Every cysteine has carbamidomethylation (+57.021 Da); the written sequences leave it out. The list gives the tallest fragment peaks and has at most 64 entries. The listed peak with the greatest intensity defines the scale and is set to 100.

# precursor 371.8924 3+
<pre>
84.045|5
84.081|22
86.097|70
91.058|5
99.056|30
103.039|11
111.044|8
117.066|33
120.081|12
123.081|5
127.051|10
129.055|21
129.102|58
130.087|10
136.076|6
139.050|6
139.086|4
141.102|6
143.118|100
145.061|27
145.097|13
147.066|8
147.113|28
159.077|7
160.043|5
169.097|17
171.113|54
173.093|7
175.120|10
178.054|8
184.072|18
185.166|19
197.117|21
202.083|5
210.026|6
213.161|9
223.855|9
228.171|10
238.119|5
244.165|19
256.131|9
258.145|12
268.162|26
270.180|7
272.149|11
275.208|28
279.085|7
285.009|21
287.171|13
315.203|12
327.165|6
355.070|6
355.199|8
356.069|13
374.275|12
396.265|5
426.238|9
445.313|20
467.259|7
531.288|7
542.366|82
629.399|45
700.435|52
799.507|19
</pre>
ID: GSGIVASPAVKK (very strong)
Calculated mass: 1112.6554 Da
Precursor mass error: +0.0 ppm
Explained intensity: 71%
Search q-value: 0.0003
Protein: Small ribosomal subunit protein uS5 (RPS2, P25443)
Position in protein: 175-186
Observed mass: 1112.655 Da
Residues whose order the peaks leave open: G1-S2
Peak assignments: immonium K-NH3 = 84.081, immonium L/I = 86.097, a2+ = 117.066, b2-H2O+ = 127.051, y1-H2O+ = 129.102, y1-NH3+ = 130.087, PA-CO internal = 141.102, GI-CO internal = 143.118, b2+ = 145.061, y1+ = 147.113, AS internal = 159.077, PA internal = 169.097, GI internal = 171.113, b3-H2O+ = 184.072, IV-CO internal = 185.166, b3+ = 202.083, IV internal = 213.161, VK internal = 228.171, ASP-H2O internal = 238.119, ASP internal = 256.131, SGI internal = 258.145, GIV internal = 270.180, y2+ = 275.208, y6++ = 315.203, ASPA internal = 327.165, VASP internal = 355.199, y3+ = 374.275, y4+ = 445.313, b6-H2O+ = 467.259, y5+ = 542.366, y6+ = 629.399, y7+ = 700.435, y8+ = 799.507

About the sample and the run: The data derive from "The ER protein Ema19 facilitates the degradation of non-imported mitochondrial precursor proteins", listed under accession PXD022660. The study's record names Chlamydomonas reinhardtii and Saccharomyces cerevisiae. Sample details: material: cell lysate; medium: full medium with 2% glucose; extract: GFP-Trap co-immunoprecipitation, on-bead tryptic digest. Digestion: trypsin. The data come from Q Exactive HF. These are deconvoluted peaks, so an ion of higher charge, the precursor included, can appear at its 1+ m/z.